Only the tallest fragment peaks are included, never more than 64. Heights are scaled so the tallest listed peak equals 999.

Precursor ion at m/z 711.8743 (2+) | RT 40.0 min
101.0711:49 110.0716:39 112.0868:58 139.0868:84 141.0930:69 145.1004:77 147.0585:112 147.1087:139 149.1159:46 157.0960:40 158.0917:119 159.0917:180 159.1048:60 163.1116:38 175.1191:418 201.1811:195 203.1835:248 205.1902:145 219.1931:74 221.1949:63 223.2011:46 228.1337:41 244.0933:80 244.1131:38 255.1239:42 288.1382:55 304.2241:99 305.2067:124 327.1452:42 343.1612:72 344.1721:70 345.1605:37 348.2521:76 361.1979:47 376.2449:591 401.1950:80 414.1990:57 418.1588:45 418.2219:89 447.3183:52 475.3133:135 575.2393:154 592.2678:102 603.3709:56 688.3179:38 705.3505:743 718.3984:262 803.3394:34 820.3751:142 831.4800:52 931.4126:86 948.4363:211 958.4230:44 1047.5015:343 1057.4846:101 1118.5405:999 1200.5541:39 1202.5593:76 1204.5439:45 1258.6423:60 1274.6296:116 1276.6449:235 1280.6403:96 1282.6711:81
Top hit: (itraq8)-AVQDLC(pam)GWR (90%)
Modified residues: an iTRAQ 8-plex tag on the N-terminus and propionamide on C6 | Calculated monoisotopic mass: 1421.7392 Da | Precursor mass error: -3.6 ppm | Bond coverage: 8 of 8 | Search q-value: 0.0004
Fragment matches:
ion	m/z
y1	175.1191
y2	361.1979
y3	418.2219
y4	592.2678
y5	705.3505
y6	820.3751
y7	948.4363
y8	1047.5015
b1	376.2449
b2	475.3133
b3	603.3709
b4	718.3984
b5	831.4800
y1-NH3	158.0917
y2-NH3	344.1721
y3-NH3	401.1950
y4-NH3	575.2393
y5-NH3	688.3179
y6-NH3	803.3394
y7-NH3	931.4126
a1	348.2521
a2	447.3183
internal-VQ	228.1337
internal-QD	244.0933
internal-LC(pam)	288.1382
internal-VQD	343.1612
internal-LC(pam)G	345.1605
imm. Q	101.0711
imm. R-NH3	112.0868
imm. W	159.0917

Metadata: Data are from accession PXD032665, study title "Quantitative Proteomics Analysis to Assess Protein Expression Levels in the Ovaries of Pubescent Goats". The sample was sourced from Capra hircus. Sample details: strain: Anhui white goat; material: ovary; itraq mix: prepubertal and pubertal ovaries. Peptides were generated by digestion with trypsin. Run on Q Exactive HF.